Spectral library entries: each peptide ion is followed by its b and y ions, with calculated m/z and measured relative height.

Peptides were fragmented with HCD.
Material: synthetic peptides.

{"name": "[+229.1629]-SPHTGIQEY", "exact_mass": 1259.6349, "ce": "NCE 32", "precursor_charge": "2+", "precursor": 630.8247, "mz": [182.081, 317.202, 326.684, 355.195, 411.737, 439.182, 475.766, 540.288, 551.314, 652.362, 709.383, 822.467, 944.447, 950.526], "intensity": [29.00, 15.00, 22.00, 100.00, 56.01, 9.00, 100.00, 81.98, 54.98, 21.00, 50.00, 62.01, 4.00, 15.00], "ion": ["y(1)", "b(1)", "b(4)²⁺", "b(5)²⁺", "b(6)²⁺", "y(3)", "b(7)²⁺", "b(8)²⁺", "b(3)", "b(4)", "b(5)", "b(6)", "y(8)", "b(7)"]}

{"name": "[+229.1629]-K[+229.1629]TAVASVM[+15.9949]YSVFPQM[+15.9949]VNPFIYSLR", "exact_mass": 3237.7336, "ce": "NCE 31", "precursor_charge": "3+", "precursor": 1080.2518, "mz": [175.119, 288.203, 344.742, 375.235, 380.260, 429.794, 465.313, 508.829, 538.298, 558.363, 587.428, 631.881, 651.382, 688.476, 713.412, 740.884, 756.928, 759.513, 798.451, 806.463, 858.581, 879.997, 895.504, 929.618, 1009.547, 1016.650], "intensity": [14.00, 4.00, 2.00, 7.00, 11.00, 17.00, 30.00, 75.00, 22.00, 62.99, 11.00, 100.00, 8.00, 4.00, 31.01, 6.00, 32.01, 11.00, 8.00, 5.00, 23.00, 3.00, 46.00, 18.99, 26.00, 26.00], "ion": ["y(1)", "y(2)", "b(2)²⁺", "y(3)", "b(3)²⁺", "b(4)²⁺", "b(5)²⁺", "b(6)²⁺", "y(4)", "b(7)²⁺", "b(1)", "b(8)²⁺", "y(5)", "b(2)", "b(9)²⁺", "y(12)²⁺", "b(10)²⁺", "b(3)", "y(6)", "b(11)²⁺", "b(4)", "b(12)²⁺", "y(7)", "b(5)", "y(8)", "b(6)"]}

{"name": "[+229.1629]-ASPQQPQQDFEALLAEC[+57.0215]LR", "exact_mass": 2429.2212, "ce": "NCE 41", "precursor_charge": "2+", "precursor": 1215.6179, "mz": [175.119, 288.203, 301.207, 388.239, 448.234, 485.292, 577.276, 613.351, 648.313, 741.409, 761.397, 874.482, 945.519, 966.521, 1074.561, 1094.579, 1209.606, 1221.630, 1336.657, 1464.715, 1485.717, 1592.774, 1689.827], "intensity": [47.00, 10.00, 100.00, 93.99, 29.00, 3.00, 9.00, 43.99, 15.00, 45.00, 13.00, 8.00, 25.00, 4.00, 6.00, 2.00, 3.00, 32.01, 7.00, 2.00, 1.00, 1.00, 7.00], "ion": ["y(1)", "y(2)", "b(1)", "b(2)", "y(3)", "b(3)", "y(4)", "b(4)", "y(5)", "b(5)", "y(6)", "y(7)", "y(8)", "b(7)", "y(9)", "b(8)", "b(9)", "y(10)", "y(11)", "y(12)", "b(11)", "y(13)", "y(14)"]}

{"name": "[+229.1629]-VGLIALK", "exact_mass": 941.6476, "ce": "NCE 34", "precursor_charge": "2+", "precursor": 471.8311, "mz": [147.113, 260.197, 329.239, 331.234, 386.260, 444.318, 499.344, 612.428, 683.465, 796.549], "intensity": [40.99, 18.99, 7.00, 8.00, 7.00, 3.00, 50.98, 68.99, 100.00, 14.00], "ion": ["y(1)", "y(2)", "b(1)", "y(3)", "b(2)", "y(4)", "b(3)", "b(4)", "b(5)", "b(6)"]}

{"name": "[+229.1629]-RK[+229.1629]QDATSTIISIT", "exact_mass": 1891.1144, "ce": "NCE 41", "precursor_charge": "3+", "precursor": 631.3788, "mz": [120.066, 233.150, 386.271, 436.298, 493.811, 529.330, 579.853, 623.369, 673.893, 730.435, 786.977, 830.493, 986.615], "intensity": [17.00, 10.00, 5.00, 6.00, 75.98, 11.00, 14.00, 41.99, 100.00, 33.01, 11.00, 4.00, 3.00], "ion": ["y(1)", "y(2)", "b(1)", "b(3)²⁺", "b(4)²⁺", "b(5)²⁺", "b(6)²⁺", "b(7)²⁺", "b(8)²⁺", "b(9)²⁺", "b(10)²⁺", "b(11)²⁺", "b(4)"]}

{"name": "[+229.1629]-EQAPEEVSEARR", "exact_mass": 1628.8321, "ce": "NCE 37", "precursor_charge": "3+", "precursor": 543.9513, "mz": [175.119, 201.632, 309.670, 331.220, 359.213, 402.257, 423.725, 487.271, 531.300, 536.773, 558.308, 572.291, 618.332, 636.321, 717.400, 728.367, 784.404, 846.443, 913.446, 1012.515, 1072.538, 1228.589], "intensity": [28.88, 15.55, 6.67, 4.44, 33.33, 6.67, 15.55, 37.77, 6.67, 22.22, 100.00, 6.67, 22.22, 11.11, 6.67, 15.55, 33.33, 4.44, 28.88, 4.44, 4.44, 2.22], "ion": ["y(1)", "y(3)²⁺", "y(5)²⁺", "y(2)", "b(1)", "y(3)", "y(7)²⁺", "b(2)", "y(4)", "y(9)²⁺", "b(3)", "y(10)²⁺", "y(5)", "y(11)²⁺", "y(6)", "b(11)²⁺", "b(5)", "y(7)", "b(6)", "b(7)", "y(9)", "b(9)"]}

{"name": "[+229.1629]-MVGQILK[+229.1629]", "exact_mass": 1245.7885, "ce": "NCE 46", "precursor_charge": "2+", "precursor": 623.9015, "mz": [361.211, 376.276, 460.279, 489.360, 517.301, 602.444, 645.359, 758.443, 787.524, 886.592], "intensity": [100.00, 83.98, 29.00, 39.99, 34.01, 14.00, 75.98, 15.00, 13.00, 6.00], "ion": ["b(1)", "y(1)", "b(2)", "y(2)", "b(3)", "y(3)", "b(4)", "b(5)", "y(5)", "y(6)"]}

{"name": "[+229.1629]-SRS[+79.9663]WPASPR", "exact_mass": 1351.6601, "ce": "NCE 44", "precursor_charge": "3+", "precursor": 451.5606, "mz": [175.119, 237.155, 264.150, 272.172, 317.202, 320.654, 359.204, 430.241, 473.303, 527.294, 713.373], "intensity": [45.00, 83.01, 12.00, 42.99, 16.00, 14.00, 20.00, 45.00, 13.00, 100.00, 13.00], "ion": ["y(1)", "b(2)²⁺", "y(5)²⁺", "y(2)", "b(1)", "b(3)²⁺", "y(3)", "y(4)", "b(2)", "y(5)", "y(6)"]}

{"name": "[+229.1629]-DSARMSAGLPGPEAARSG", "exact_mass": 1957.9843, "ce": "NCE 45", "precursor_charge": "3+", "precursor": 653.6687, "mz": [163.071, 319.172, 330.187, 344.175, 345.197, 372.685, 390.210, 395.708, 421.212, 432.229, 439.224, 461.247, 474.742, 503.266, 559.795, 590.289, 608.321, 636.832, 659.367, 685.358, 687.342, 744.363, 749.880, 785.398, 807.904, 841.416, 877.440, 948.477, 954.500, 1005.498, 1011.522, 1082.559, 1118.583, 1169.591, 1272.657, 1300.631], "intensity": [18.01, 18.99, 37.99, 18.99, 58.98, 2.00, 21.00, 4.00, 9.00, 40.99, 10.00, 87.01, 9.00, 100.00, 54.00, 26.00, 16.00, 71.00, 5.00, 3.00, 28.00, 58.98, 12.00, 4.00, 10.00, 70.02, 2.00, 2.00, 4.00, 14.00, 10.00, 6.00, 8.00, 7.00, 3.00, 6.00], "ion": ["y(2)", "y(3)", "b(4)²⁺", "y(7)²⁺", "b(1)", "y(8)²⁺", "y(4)", "b(5)²⁺", "y(9)²⁺", "b(2)", "b(6)²⁺", "y(5)", "b(7)²⁺", "b(3)", "b(9)²⁺", "y(6)", "b(10)²⁺", "b(11)²⁺", "b(4)", "b(12)²⁺", "y(7)", "y(8)", "b(13)²⁺", "b(14)²⁺", "y(17)²⁺", "y(9)", "b(6)", "b(7)", "y(10)", "b(8)", "y(11)", "y(12)", "b(9)", "y(13)", "b(11)", "y(14)"]}